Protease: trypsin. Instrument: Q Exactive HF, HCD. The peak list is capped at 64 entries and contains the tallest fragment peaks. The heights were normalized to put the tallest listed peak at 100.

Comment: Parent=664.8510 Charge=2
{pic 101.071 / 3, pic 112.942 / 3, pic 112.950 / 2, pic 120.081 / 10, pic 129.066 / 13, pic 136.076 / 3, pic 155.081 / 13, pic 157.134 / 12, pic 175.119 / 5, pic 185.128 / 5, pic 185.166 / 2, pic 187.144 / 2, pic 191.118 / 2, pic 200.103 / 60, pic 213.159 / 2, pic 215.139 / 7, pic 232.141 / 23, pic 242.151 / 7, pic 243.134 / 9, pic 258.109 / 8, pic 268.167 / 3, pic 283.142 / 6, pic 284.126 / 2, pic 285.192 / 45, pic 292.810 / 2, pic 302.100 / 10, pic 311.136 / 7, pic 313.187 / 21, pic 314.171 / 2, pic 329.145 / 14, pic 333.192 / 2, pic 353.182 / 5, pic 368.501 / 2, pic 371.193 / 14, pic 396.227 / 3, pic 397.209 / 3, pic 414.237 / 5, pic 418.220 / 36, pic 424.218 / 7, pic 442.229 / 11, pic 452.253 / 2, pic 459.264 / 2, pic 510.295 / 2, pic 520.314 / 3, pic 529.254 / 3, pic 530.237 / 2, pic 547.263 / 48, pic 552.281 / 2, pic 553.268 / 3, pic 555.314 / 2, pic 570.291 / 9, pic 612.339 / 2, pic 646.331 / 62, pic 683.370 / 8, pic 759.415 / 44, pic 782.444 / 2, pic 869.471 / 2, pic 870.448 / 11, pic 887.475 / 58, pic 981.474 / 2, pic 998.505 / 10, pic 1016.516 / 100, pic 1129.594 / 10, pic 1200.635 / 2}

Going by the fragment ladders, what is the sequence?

The precursor sits at m/z 664.8510 with charge 2+, so the neutral mass is 1327.687 Da.

The y ladder begins at 19.018 (water plus a proton) and is read from the C-terminus:
y1 175.119: +156.101 = R
y2 232.141: +57.022 = G
y3 418.220: +186.079 = W
y4 547.263: +129.043 = E
y5 646.331: +99.068 = V
y6 759.415: +113.084 = L/I
y7 887.475: +128.060 = Q
y8 1016.516: +129.041 = E
y9 1129.594: +113.078 = L/I
y10 1200.635: +71.041 = A
Remainder from the last y ion to MH+: 128.06 = a gap that fits Q, or A + G (order open)

Reading the b ions from the N-terminus, with a proton (1.007) as the start:
b? 129.066: +128.059 = a gap that fits Q, or A + G (order open)
b? 200.103: +71.037 = A
b? 313.187: +113.084 = L/I
b? 442.229: +129.042 = E
b? 570.291: +128.062 = Q
b? 683.370: +113.079 = L/I
b? 782.444: +99.074 = V

Reading, N- to C-terminus: (128.059 Da)ALEQLVEWGR (unresolved stretches are given as masses). I and L are not distinguished.

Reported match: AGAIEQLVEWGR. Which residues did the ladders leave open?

128.059 Da is AG, whose residues add up to 128.059.
Total: 1327.688 Da calculated, 1327.687 Da from the precursor.

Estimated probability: 0.99
Ions assigned: 101.07: a_2, 129.07: b_2, 157.13: internal AI-CO, 175.12: y_1, 185.13: internal AI, 185.17: internal LV-CO, 200.10: b_3, 213.16: internal LV, 215.14: internal IE-CO, 232.14: y_2, 242.15: internal QL, 243.13: internal IE, 258.11: internal EQ, 285.19: a_4, 313.19: b_4, 314.17: internal AIE, 353.18: internal IEQ-H2O, 371.19: internal IEQ, 414.24: a_5, 418.22: y_3, 424.22: b_5-H2O, 442.23: b_5, 529.25: y_4-H2O, 530.24: y_4-NH3, 547.26: y_4, 552.28: b_6-H2O, 570.29: b_6, 646.33: y_5, 683.37: b_7, 759.42: y_6, 782.44: b_8, 869.47: y_7-H2O, 870.45: y_7-NH3, 887.48: y_7, 998.51: y_8-H2O, 1016.52: y_8, 1129.59: y_9, 1200.64: y_10